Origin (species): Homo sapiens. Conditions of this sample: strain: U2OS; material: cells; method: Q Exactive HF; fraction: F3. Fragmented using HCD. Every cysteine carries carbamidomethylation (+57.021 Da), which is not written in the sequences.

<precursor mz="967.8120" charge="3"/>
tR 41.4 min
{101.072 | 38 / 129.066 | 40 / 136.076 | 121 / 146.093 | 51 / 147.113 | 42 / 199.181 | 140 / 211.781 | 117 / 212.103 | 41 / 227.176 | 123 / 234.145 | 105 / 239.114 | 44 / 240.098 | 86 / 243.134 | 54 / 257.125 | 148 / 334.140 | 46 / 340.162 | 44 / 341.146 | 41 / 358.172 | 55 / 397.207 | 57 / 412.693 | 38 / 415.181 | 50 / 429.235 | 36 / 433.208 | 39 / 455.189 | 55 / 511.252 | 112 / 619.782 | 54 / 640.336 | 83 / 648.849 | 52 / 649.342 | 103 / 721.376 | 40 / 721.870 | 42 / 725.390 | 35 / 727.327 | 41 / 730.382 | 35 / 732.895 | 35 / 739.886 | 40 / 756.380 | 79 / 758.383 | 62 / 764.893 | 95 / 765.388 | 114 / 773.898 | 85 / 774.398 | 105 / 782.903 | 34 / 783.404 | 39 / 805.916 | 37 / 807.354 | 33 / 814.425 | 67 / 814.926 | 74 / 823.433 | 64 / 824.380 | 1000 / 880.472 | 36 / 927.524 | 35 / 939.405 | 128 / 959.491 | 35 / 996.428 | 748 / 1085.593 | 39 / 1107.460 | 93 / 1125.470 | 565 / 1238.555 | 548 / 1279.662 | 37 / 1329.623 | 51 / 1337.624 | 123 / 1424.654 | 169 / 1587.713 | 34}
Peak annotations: 824.380 y7 | 996.428 y9 | 1125.470 y10 | 1238.555 y11 | 1424.654 y13 | 199.181 internal II-CO | 939.405 y8 | 227.176 internal II | 1337.624 y12 | 136.076 imm(Y) | 511.252 y4 | 774.398 b13-NH3^2 | 234.145 y2 | 1107.460 y10-H2O | 823.433 b14-H2O^2 | 397.207 y3 | 243.134 internal LE | 619.782 y11^2 | 415.181 internal LEGD | 147.113 y1 | 727.327 y6 | 412.693 y7^2 | 101.072 imm(Q) | 429.235 internal SVLE | 880.472 b15-NH3^2 | 1587.713 y14 | 807.354 y7-NH3
Top hit: [+42.0106]-ICRIITKGTQTYSVLEGDPSENYSK, probability 95%
Mods: acetylation on the N-terminus
Mass error: -2.9 ppm
Bond coverage: 13 of 24
Source protein: DNA mismatch repair protein Msh6 (MSH6, P52701)
Precursor neutral mass: 2900.414 Da
Stretches of unproven order: I1-T11, S20-E21